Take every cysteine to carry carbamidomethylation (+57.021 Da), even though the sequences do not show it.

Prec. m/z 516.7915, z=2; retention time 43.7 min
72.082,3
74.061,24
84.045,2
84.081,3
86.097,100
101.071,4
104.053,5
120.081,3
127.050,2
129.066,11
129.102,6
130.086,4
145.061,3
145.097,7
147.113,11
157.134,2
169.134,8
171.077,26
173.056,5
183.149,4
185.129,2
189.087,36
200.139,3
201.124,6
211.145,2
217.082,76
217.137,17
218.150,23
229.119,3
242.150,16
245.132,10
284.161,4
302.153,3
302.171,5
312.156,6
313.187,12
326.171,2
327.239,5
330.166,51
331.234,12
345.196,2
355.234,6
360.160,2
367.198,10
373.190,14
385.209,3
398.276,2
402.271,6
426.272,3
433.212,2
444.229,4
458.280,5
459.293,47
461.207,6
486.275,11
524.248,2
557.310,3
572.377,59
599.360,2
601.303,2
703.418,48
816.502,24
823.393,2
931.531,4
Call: TDLMIGAIAK, high
Chemical formula: C45H81N11O14S
Explained intensity: 84%
Bonds covered: 9 of 9
Protein's organism: Synechocystis sp.
Precursor neutral mass: 1031.568 Da
Peak identities: a1 at 74.061 | Imm-K-NH3 at 84.081 | Imm-L/I at 86.097 | int(GA-CO) at 101.071 | Imm-M at 104.053 | int(GA) at 129.066 | y1-H2O at 129.102 | y1-NH3 at 130.086 | y1 at 147.113 | int(AI-CO) at 157.134 | int(AI) at 185.129 | a2 at 189.087 | y2-H2O at 200.139 | y2-NH3 at 201.124 | b2 at 217.082 | int(LM-CO) at 217.137 | y2 at 218.150 | int(DL) at 229.119 | int(IGA) at 242.150 | int(LM) at 245.132 | int(MIG) at 302.153 | a3 at 302.171 | b3-H2O at 312.156 | int(GAIA) at 313.187 | b3 at 330.166 | y3 at 331.234 | int(IGAI) at 355.234 | int(DLM) at 360.160 | int(MIGA) at 373.190 | y4 at 402.271 | a4 at 433.212 | y5 at 459.293 | b4 at 461.207 | y6 at 572.377 | y7 at 703.418 | y8 at 816.502 | y9 at 931.531

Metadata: This sample is of Synechocystis sp. PCC 6803 substr. GT-I origin. The sample: strain: PCC 6803 substrain GT-I; material: cells; medium: BG-11; setting: turbidostat photobioreactor, artificial day-night light regime, 7% CO2. The digesting enzyme was trypsin. MS2 spectra: HCD, acquired on Q Exactive HF.